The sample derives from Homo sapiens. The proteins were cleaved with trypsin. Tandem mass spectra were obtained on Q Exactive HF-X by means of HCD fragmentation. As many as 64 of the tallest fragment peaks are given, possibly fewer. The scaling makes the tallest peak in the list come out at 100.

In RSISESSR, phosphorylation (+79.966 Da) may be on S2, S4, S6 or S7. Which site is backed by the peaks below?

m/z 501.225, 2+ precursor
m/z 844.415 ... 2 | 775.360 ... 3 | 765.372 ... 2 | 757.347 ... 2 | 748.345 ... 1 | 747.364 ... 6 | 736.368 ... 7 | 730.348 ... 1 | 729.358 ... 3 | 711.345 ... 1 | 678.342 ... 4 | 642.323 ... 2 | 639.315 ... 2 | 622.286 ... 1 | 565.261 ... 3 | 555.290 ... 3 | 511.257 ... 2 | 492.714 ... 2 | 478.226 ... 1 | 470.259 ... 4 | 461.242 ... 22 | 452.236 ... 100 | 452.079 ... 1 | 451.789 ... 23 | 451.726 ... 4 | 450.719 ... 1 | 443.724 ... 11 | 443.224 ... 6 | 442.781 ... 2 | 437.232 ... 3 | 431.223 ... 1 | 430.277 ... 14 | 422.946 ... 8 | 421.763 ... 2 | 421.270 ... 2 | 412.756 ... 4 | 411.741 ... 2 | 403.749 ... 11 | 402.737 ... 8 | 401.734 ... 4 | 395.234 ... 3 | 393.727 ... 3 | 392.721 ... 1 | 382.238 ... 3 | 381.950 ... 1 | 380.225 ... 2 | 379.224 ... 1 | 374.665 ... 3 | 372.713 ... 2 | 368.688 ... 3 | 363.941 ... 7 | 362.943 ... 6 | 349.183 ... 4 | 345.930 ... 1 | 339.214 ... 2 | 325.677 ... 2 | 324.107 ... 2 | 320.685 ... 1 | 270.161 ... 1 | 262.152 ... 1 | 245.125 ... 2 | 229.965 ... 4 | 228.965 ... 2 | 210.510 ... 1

The site is S2, that is, RS(+79.97)ISESSR. The site that agrees with b2 at 324.107, y5 at 565.261 and y6 at 678.342 is S2 and not S4. The fragment evidence, y3 at 349.183, y5 at 565.261 and y6 at 678.342, agrees with S2 but not with S6. The observation of y3 at 349.183, y5 at 565.261 and y6 at 678.342 is consistent with S2 and inconsistent with S7.

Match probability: 0.99
Fragment annotation: p-H3PO4++ 452.236, y7-H3PO4 747.364, y6 678.342, y3 349.183, b5-H3PO4 555.290, b7-H3PO4 729.358, y5 565.261, p-NH3++ 492.714, b3-H3PO4 339.214, b6-H3PO4 642.323, b2 324.107, y2-NH3 245.125, y2 262.152, y4 478.226